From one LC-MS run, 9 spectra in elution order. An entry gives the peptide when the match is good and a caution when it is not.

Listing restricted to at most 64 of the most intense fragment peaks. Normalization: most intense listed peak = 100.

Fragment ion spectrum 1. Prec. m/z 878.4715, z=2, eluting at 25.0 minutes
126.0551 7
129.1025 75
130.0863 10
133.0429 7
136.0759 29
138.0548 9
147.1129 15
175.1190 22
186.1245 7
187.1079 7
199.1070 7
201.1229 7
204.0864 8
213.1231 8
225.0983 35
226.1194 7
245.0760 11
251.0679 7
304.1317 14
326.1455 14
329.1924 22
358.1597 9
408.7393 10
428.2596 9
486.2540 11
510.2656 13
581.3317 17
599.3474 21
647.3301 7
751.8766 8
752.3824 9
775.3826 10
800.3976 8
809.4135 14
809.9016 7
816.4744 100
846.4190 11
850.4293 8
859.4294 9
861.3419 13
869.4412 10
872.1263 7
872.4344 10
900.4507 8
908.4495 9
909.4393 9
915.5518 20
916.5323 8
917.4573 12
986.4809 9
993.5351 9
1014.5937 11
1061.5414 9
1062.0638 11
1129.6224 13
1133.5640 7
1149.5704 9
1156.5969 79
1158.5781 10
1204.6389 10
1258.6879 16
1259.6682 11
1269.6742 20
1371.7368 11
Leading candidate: EDLKLPENDVGKEIR picked at isotope +1, 80% / something else, 20%
Fragment annotation: 175.1190 = y(1) | 1156.5969 = y(10) | 1269.6742 = y(11) | 245.0760 = b(2) | 358.1597 = b(3) | 486.2540 = b(4) | 599.3474 = b(5) | 581.3317 = b(5)-H2O | 869.4412 = parent-NH3++

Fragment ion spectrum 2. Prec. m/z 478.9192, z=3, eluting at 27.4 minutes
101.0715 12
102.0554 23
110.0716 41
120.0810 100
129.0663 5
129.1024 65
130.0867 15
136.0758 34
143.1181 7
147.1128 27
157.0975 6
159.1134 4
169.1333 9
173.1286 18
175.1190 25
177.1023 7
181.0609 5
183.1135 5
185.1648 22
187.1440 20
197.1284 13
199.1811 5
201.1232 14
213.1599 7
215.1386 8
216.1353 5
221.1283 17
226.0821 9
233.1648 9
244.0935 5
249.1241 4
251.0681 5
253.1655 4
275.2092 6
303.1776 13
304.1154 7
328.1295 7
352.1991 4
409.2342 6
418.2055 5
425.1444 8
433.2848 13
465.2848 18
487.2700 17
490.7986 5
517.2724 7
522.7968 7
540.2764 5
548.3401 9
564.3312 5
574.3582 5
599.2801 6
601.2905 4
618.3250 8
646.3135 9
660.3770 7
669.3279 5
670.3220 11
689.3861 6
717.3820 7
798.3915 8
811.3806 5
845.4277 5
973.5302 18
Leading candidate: KFNIDVAEVDQR picked at isotope +1, 98%
Fragment annotation: 175.1190 = y(1) | 303.1776 = y(2) | 418.2055 = y(3) | 517.2724 = y(4) | 646.3135 = y(5) | 618.3250 = b(5) | 101.0715 = immonium Q | 102.0554 = immonium E | 120.0810 = immonium F

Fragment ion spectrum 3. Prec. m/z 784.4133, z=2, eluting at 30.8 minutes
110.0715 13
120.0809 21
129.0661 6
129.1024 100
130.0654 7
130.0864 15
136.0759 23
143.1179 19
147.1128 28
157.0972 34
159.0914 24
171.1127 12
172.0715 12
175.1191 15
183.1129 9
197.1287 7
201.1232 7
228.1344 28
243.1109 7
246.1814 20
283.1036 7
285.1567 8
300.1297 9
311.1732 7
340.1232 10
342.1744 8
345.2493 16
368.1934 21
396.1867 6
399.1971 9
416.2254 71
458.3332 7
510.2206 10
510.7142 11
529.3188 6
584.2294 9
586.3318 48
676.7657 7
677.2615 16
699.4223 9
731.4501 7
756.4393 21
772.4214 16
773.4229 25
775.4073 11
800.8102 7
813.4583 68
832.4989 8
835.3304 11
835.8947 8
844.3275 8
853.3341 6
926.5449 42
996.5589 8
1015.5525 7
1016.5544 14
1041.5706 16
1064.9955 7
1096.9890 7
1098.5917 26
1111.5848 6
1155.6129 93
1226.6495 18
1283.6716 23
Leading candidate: GLNGAGGDLGGIGLP[Oxidation]GAR, 70% / something else, 30%
Fragment annotation: 175.1191 = y(1) | 416.2254 = y(4) | 586.3318 = y(6) | 699.4223 = y(7) | 756.4393 = y(8) | 813.4583 = y(9) | 926.5449 = y(10) | 1041.5706 = y(11) | 1098.5917 = y(12) | 1155.6129 = y(13) | 1226.6495 = y(14) | 1283.6716 = y(15) | 171.1127 = b(2) | 285.1567 = b(3) | 342.1744 = b(4) | 399.1971 = y(4)-NH3 | 396.1867 = b(5)-NH3 | 143.1179 = a(2) | 775.4073 = parent-H2O++ | 129.0661 = int GA | 172.0715 = int NG | 228.1344 = int LN | 243.1109 = int NGA | 300.1297 = int NGAG

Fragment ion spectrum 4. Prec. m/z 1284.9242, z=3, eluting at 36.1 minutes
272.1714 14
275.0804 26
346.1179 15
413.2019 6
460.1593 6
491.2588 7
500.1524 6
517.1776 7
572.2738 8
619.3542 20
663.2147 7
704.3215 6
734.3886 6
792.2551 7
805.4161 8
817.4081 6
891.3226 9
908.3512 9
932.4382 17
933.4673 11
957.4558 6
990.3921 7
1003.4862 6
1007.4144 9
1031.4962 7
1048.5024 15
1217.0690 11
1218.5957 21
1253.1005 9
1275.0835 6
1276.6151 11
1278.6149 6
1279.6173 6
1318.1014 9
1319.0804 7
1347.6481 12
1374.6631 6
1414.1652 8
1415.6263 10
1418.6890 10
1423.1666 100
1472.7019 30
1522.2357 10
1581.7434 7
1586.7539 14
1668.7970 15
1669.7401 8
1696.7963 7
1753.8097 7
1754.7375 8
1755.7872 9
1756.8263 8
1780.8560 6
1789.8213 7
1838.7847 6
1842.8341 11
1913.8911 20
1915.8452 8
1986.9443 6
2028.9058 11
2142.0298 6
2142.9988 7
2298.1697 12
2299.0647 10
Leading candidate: NC[Carbamidomethyl]ANGYEVVPLSDYQLDASSSYAEGINEADKTQSR picked at isotope +1, 99%
Fragment annotation: 491.2588 = y(4) | 619.3542 = y(5) | 734.3886 = y(6) | 805.4161 = y(7) | 1048.5024 = y(9) | 1218.5957 = y(11) | 1347.6481 = y(12) | 1418.6890 = y(13) | 1581.7434 = y(14) | 1668.7970 = y(15) | 1755.7872 = y(16) | 1842.8341 = y(17) | 1913.8911 = y(18) | 957.4558 = y(18)++ | 2028.9058 = y(19) | 2142.0298 = y(20) | 1217.0690 = y(22)++ | 1318.1014 = y(24)++ | 1423.1666 = y(26)++ | 1472.7019 = y(27)++ | 1522.2357 = y(28)++ | 1586.7539 = y(29)++ | 1696.7963 = y(31)++ | 1753.8097 = y(32)++ | 275.0804 = b(2) | 346.1179 = b(3) | 460.1593 = b(4) | 517.1776 = b(5) | 908.3512 = b(8) | 1007.4144 = b(9) | 1414.1652 = y(26)-H2O++ | 500.1524 = b(5)-NH3 | 663.2147 = b(6)-NH3 | 792.2551 = b(7)-NH3 | 891.3226 = b(8)-NH3 | 990.3921 = b(9)-NH3 | 413.2019 = int PLSD | 704.3215 = int PLSDYQ

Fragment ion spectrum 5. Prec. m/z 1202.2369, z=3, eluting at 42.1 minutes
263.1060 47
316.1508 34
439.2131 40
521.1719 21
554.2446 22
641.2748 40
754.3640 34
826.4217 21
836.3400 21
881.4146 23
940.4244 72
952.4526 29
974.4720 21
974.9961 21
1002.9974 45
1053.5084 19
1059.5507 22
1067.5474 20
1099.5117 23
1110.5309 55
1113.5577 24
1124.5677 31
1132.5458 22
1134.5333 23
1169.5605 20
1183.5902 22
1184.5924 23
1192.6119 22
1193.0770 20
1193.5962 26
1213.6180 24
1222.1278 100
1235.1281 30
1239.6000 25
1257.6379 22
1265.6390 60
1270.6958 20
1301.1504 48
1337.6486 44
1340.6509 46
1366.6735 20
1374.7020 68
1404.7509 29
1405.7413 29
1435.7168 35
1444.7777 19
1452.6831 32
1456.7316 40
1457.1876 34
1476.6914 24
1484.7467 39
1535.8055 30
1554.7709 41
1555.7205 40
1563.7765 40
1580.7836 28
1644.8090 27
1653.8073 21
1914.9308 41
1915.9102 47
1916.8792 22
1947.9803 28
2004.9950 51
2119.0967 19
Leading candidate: SDIC[Carbamidomethyl]GTGYFASPVELGPNGVKDNLGIGELSDYEK picked at isotope +3, 99%
Fragment annotation: 439.2131 = y(3) | 554.2446 = y(4) | 641.2748 = y(5) | 754.3640 = y(6) | 940.4244 = y(8) | 1053.5084 = y(9) | 1110.5309 = y(10) | 1337.6486 = y(12) | 1452.6831 = y(13) | 1580.7836 = y(14) | 1947.9803 = y(18) | 974.4720 = y(18)++ | 2004.9950 = y(19) | 1002.9974 = y(19)++ | 1059.5507 = y(20)++ | 1222.1278 = y(23)++ | 1265.6390 = y(24)++ | 1301.1504 = y(25)++ | 1374.7020 = y(26)++ | 1484.7467 = y(28)++ | 1563.7765 = y(30)++ | 316.1508 = b(3) | 1213.6180 = y(23)-NH3++ | 1554.7709 = y(30)-H2O++ | 836.3400 = b(8)-H2O

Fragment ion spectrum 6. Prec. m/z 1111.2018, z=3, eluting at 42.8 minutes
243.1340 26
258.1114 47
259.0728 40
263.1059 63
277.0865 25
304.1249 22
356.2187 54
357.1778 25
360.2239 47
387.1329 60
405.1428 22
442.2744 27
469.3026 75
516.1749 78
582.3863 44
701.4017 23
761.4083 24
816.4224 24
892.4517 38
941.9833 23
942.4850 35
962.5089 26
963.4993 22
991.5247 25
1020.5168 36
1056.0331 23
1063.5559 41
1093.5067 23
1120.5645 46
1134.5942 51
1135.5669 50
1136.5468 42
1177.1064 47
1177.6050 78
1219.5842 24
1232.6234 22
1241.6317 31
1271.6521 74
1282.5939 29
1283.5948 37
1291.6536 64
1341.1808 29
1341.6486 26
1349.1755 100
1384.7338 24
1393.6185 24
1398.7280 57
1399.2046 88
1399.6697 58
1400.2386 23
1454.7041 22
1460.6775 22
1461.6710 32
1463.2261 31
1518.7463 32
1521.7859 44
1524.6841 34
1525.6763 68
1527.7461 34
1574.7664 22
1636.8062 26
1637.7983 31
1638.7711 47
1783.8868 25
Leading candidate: EM[Oxidation]QEVDTQLEEVVFDHLHATAYQGTPLGR picked at isotope +2, 99%
Fragment annotation: 442.2744 = y(4) | 962.5089 = y(9) | 1063.5559 = y(10) | 1134.5942 = y(11) | 1271.6521 = y(12) | 1384.7338 = y(13) | 1521.7859 = y(14) | 761.4083 = y(14)++ | 1636.8062 = y(15) | 1783.8868 = y(16) | 892.4517 = y(16)++ | 941.9833 = y(17)++ | 991.5247 = y(18)++ | 1056.0331 = y(19)++ | 1120.5645 = y(20)++ | 1177.1064 = y(21)++ | 1291.6536 = y(23)++ | 1349.1755 = y(24)++ | 1398.7280 = y(25)++ | 1463.2261 = y(26)++ | 277.0865 = b(2) | 405.1428 = b(3) | 1232.6234 = y(22)-NH3++ | 1454.7041 = y(26)-NH3++ | 1518.7463 = y(27)-NH3++ | 259.0728 = b(2)-H2O | 387.1329 = b(3)-H2O | 516.1749 = b(4)-H2O | 243.1340 = int LE | 258.1114 = int QE | 357.1778 = int QEV | 942.4850 = y(17)++ 13C | 1177.6050 = y(21)++ 13C | 1637.7983 = y(15) 13C

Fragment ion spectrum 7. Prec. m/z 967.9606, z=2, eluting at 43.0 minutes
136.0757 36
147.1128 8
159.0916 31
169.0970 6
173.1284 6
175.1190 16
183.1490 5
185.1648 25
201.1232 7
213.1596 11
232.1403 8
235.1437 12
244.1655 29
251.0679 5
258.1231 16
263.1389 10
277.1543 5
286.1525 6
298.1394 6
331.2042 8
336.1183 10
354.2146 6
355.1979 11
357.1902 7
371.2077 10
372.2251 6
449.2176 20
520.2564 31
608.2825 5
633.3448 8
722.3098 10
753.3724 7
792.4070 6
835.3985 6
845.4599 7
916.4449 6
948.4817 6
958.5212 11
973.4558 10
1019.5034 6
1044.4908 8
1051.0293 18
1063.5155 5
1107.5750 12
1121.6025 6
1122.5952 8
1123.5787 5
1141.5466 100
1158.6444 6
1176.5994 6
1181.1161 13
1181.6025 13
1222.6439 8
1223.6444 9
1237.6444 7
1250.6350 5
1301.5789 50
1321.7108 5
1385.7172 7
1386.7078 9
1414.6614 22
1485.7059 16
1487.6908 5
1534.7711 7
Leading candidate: YVWALC[Carbamidomethyl]PAGYYMQGVR picked at isotope +1, 99%
Fragment annotation: 175.1190 = y(1) | 753.3724 = y(6) | 973.4558 = y(8) | 1044.4908 = y(9) | 1141.5466 = y(10) | 1301.5789 = y(11) | 1414.6614 = y(12) | 1485.7059 = y(13) | 263.1389 = b(2) | 449.2176 = b(3) | 520.2564 = b(4) | 633.3448 = b(5) | 235.1437 = a(2) | 169.0970 = int PA | 258.1231 = int WA | 286.1525 = int VW | 357.1902 = int VWA | 371.2077 = int WAL | 136.0757 = immonium Y | 159.0916 = immonium W

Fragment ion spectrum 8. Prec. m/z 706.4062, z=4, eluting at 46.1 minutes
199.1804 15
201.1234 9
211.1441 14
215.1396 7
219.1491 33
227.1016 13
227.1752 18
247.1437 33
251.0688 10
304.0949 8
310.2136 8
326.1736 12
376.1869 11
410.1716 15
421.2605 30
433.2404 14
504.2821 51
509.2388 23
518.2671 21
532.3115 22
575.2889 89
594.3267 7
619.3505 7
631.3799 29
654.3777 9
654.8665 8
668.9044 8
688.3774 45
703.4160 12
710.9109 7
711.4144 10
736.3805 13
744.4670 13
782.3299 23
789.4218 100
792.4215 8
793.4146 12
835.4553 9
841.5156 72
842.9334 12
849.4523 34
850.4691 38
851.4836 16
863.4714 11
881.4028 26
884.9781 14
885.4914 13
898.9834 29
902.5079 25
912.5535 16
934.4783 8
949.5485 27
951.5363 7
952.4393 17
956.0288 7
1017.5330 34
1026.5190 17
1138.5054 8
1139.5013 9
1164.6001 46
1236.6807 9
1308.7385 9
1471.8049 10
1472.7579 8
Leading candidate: ILVAEHEAYKGFLPEVLAPLVVGTQK picked at isotope +1, 99%
Fragment annotation: 433.2404 = y(4) | 532.3115 = y(5) | 631.3799 = y(6) | 744.4670 = y(7) | 841.5156 = y(8) | 421.2605 = y(8)++ | 912.5535 = y(9) | 227.1752 = b(2) | 792.4215 = b(7) | 863.4714 = b(8) | 1026.5190 = b(9) | 1471.8049 = b(13) | 849.4523 = b(15)++ | 898.9834 = b(16)++ | 199.1804 = a(2) | 310.2136 = int PLV | 326.1736 = int PEV

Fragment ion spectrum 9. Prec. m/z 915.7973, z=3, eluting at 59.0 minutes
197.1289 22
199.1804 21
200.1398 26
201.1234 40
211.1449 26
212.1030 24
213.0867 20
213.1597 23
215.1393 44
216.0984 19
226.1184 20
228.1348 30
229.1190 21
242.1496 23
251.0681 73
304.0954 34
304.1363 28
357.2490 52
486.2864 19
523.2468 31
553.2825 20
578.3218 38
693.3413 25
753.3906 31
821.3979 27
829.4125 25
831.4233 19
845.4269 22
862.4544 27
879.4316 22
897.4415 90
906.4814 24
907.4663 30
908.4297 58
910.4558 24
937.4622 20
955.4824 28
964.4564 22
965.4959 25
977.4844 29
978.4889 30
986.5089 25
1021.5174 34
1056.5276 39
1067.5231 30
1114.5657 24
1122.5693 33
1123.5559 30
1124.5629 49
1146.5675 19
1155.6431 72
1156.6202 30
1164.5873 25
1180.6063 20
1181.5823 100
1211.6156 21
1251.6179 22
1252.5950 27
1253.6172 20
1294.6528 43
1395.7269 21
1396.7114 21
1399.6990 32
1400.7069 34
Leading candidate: TINGEDILFAM[Oxidation]QTLGFDNYVEPLK picked at isotope +1, 75% / TIN[Deamidated]GEDILFAM[Oxidation]QTLGFDNYVEPLK, 10%
Deamidation and a 13C precursor both add about 1 Da.
Fragment annotation (first sequence): 357.2490 = y(3) | 486.2864 = y(4) | 862.4544 = y(7) | 977.4844 = y(8) | 1124.5629 = y(9) | 1181.5823 = y(10) | 1294.6528 = y(11) | 1395.7269 = y(12) | 215.1393 = b(2) | 845.4269 = y(7)-NH3 | 753.3906 = y(13)-H2O++ | 197.1289 = b(2)-H2O | 1056.5276 = b(10)-H2O | 978.4889 = y(8) 13C

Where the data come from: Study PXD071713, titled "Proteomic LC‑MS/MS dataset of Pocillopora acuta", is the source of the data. Biological source: Pocillopora acuta. Proteins were digested with trypsin. Acquisition: HCD on Q Exactive HF.